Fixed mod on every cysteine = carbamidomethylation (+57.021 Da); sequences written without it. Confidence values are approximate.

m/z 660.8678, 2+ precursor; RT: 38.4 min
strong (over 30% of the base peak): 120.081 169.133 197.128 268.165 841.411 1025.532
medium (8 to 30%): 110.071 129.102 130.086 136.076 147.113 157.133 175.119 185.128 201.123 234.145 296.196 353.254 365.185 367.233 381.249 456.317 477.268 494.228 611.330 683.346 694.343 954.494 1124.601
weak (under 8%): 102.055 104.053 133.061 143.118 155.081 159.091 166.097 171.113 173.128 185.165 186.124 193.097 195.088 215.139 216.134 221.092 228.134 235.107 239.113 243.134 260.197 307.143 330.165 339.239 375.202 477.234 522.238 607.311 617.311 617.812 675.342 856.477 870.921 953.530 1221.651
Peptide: VPVAIFSLEMSK
Reliability: 99%
Molecular formula: C61H101N13O17S
Intensity explained: 77%
Bonds covered: 11 of 11
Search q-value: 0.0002
Source protein: Replicative DNA helicase (Cthe_2256, A3DHM9)
Protein positions: 233-244
Organism: Acetivibrio thermocellus
Measured neutral mass: 1319.721 Da
Residues whose order the peaks leave open: none
Peak identities: 102.055 (imm. E), 104.053 (imm. M), 120.081 (imm. F), 129.102 (y1-H2O), 130.086 (y1-NH3), 143.118 (internal VA-CO), 147.113 (y1), 157.133 (internal AI-CO), 169.133 (a2), 171.113 (internal VA), 173.128 (internal SL-CO), 185.128 (internal AI), 197.128 (b2), 201.123 (internal SL), 215.139 (internal LE-CO), 216.134 (y2-H2O), 234.145 (y2), 235.107 (internal FS), 243.134 (internal LE), 268.165 (internal PVA), 296.196 (b3), 330.165 (internal SLE), 339.239 (a4), 365.185 (y3), 367.233 (b4), 381.249 (internal PVAI), 477.234 (internal FSLE), 494.228 (y4), 607.311 (y5), 611.330 (y11++), 694.343 (y6), 841.411 (y7), 954.494 (y8), 1025.532 (y9), 1124.601 (y10), 1221.651 (y11)

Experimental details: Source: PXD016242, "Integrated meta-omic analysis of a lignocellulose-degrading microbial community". Recorded for this sample: organism: SEM1b microbial consortium (Ruminiclostridium thermocellum, Coprothermobacter proteolyticus, Methanothermobacter thermautotrophicus and others); material: cells from culture; medium: spruce cellulose medium; time: 13 h. Digestion protease: trypsin. Measured on Q Exactive (HCD).